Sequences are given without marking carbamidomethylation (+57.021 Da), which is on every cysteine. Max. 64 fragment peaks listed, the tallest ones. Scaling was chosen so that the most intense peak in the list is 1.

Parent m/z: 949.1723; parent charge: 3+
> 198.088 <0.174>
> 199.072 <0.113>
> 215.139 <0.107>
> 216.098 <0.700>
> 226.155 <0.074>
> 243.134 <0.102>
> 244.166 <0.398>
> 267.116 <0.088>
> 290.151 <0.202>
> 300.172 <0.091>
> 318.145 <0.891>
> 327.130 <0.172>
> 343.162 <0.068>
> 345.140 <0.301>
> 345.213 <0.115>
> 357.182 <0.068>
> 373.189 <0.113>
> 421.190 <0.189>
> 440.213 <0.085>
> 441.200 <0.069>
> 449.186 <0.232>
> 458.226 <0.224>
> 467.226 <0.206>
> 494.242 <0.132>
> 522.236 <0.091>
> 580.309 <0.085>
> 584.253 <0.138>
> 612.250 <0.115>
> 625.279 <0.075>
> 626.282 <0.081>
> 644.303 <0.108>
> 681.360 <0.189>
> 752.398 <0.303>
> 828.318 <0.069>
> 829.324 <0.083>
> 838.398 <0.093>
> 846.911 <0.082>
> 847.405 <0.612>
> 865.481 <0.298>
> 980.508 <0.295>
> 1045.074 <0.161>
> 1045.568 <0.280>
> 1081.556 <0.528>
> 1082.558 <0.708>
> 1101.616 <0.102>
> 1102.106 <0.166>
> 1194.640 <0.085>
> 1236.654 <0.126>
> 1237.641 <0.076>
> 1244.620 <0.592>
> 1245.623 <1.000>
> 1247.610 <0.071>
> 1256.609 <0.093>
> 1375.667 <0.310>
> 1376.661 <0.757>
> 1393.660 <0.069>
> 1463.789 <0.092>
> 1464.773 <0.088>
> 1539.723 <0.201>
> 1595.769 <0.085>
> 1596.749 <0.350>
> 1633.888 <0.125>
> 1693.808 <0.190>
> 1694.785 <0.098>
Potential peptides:
- NTELWLGVDALGLNIYEKDDKLTPK (90%)
Modified residues: none
Chemical formula: C129H205N31O41
Calculated monoisotopic mass: 2844.4909 Da
Precursor error: +1.5 ppm
Matched intensity: 28%
Cleavages seen: 10 of 24
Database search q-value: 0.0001
Measured neutral mass: 2844.495 Da
Stretches of unproven order: N1-T2, G7-L11, G12-L13, N14-I15, Y16-L22, P24-K25
Interpreted peaks:
198.088  b2-H2O
199.072  b2-NH3
216.098  b2
226.155  y2-H2O
244.166  y2
327.130  b3-H2O
343.162  internal GVDA
345.140  b3
345.213  y3
440.213  b4-H2O
441.200  b4-NH3
458.226  b4
626.282  b5-H2O
644.303  b5
865.481  y15-NH3++
1045.074  y19++
1045.568  y19++ 13C
1101.616  y20++
1194.640  y21++
1236.654  y10
1463.789  y12
1633.888  y14

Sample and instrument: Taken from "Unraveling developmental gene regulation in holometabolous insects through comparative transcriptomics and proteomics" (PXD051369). Species sampled: Bombyx mori. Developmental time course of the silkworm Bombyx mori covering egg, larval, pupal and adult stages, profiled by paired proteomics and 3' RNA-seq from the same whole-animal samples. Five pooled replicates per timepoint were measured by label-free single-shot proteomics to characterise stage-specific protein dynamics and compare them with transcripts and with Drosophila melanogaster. Sample details: material: whole animal; time: egg, freshly laid (white); stage: egg. The digesting enzyme was trypsin. Acquired on Orbitrap Exploris 480 with HCD.